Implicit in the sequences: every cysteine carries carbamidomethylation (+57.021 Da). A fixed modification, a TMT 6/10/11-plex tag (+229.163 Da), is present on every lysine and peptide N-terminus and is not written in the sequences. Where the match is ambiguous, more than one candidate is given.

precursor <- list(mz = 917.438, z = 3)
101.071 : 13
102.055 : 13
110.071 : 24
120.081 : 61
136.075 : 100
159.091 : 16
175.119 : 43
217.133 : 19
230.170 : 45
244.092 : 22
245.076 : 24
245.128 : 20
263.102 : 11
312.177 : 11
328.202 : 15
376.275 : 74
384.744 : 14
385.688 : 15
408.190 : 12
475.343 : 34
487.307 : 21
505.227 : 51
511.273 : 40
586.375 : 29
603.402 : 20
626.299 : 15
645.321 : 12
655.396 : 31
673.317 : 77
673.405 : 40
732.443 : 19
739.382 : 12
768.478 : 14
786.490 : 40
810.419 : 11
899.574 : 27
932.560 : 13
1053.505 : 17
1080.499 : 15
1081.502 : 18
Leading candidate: CDPAPFYLFDEIDQALDAQHR (confidence 99%)
Modified residues: only the fixed ones; Elemental formula: C120[13C]4H181N30[15N]O38S; Calculated monoisotopic mass: 2749.3009 Da; Explained intensity: 62%; Bond coverage: 10 of 20; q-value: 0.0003; From protein: Structural maintenance of chromosomes protein 3 (Smc3, Q9CW03); Position in protein: 1134-1154; Taxon: Mus musculus; Observed mass: 2749.292 Da; Stretches of unproven order: C1-D2, P3-A4, P5-Y7, L8-I12, D13-Q14, A18-Q19
Explained peaks:
m/z 101.071: Imm-Q
m/z 102.055: Imm-E
m/z 110.071: Imm-H
m/z 120.081: Imm-F
m/z 136.075: Imm-Y
m/z 175.119: y(1)
m/z 217.133: int. PF-CO
m/z 230.170: tag ion
m/z 244.092: int. DQ
m/z 245.076: int. DE
m/z 245.128: int. PF
m/z 263.102: int. FD
m/z 312.177: y(2)
m/z 408.190: int. PFY
m/z 505.227: b(2)
m/z 511.273: y(4)
m/z 626.299: y(5)
m/z 645.321: a(4)
m/z 673.317: b(4)
m/z 739.382: y(6)
m/z 810.419: y(7)
m/z 1053.505: y(9)
m/z 1080.499: b(7)
m/z 1081.502: b(7) isotope

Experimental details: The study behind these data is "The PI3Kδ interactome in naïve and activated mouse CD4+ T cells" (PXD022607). Organism: Mus musculus. Affinity purification of biotin-tagged PI3K p110δ from primary mouse CD4+ T cells, compared with control purifications from BirA-only mice, identifies the p110δ interactome. Purifications from unstimulated and TCR-stimulated cells were compared, and the interactome of naïve CD4+ T cells was compared with that of IL-2-expanded T cell blasts. Three independent experiments were TMT10plex-labelled and pooled. Experimental condition: material: CD4+ T cell blasts; extract: streptavidin affinity purification; mixed: p110δ-AviTag vs control pull-down, unstimulated vs TCR-stimulated. Digestion: trypsin. Mass spectrometer Q Exactive Plus, fragmentation HCD.